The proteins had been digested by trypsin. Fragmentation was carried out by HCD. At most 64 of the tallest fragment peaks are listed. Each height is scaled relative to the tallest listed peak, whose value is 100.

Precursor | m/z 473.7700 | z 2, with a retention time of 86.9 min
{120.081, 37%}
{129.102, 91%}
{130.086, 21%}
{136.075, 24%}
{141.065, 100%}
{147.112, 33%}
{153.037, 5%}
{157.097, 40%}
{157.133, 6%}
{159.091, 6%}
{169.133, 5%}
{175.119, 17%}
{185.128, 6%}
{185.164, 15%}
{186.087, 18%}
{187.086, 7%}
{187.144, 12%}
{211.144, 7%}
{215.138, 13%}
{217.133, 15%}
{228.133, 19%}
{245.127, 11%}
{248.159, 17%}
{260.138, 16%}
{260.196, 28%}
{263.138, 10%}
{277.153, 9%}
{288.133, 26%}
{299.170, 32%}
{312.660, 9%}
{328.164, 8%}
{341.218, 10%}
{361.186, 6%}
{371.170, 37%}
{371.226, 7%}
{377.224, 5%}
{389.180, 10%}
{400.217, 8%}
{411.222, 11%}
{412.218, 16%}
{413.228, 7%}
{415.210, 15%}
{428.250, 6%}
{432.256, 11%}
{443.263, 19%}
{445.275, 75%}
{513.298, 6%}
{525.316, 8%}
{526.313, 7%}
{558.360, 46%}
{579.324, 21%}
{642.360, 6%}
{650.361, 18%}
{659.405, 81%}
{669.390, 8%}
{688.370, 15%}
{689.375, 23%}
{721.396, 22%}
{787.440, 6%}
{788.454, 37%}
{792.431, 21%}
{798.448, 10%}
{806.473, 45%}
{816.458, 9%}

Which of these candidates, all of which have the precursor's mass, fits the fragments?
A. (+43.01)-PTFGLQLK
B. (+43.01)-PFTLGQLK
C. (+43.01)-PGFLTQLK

B, i.e. (+43.01)-PFTLGQLK.

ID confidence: secure, 99%
Ion assignments: 141.065 b1 | 129.102 y1-H2O | 659.405 y6 | 445.275 y4 | 558.360 y5 | 806.473 y7 | 371.170 b3-H2O | 120.081 imm(F) | 147.112 y1 | 299.170 LGQ internal | 260.196 y2 | 288.133 b2 | 130.086 y1-NH3 | 186.087 GQ internal | 260.138 a2 | 215.138 TL internal | 187.144 TL-CO internal | 389.180 b3 | 400.217 TLGQ internal | 371.226 y3-NH3 | 428.250 y4-NH3 | 361.186 a3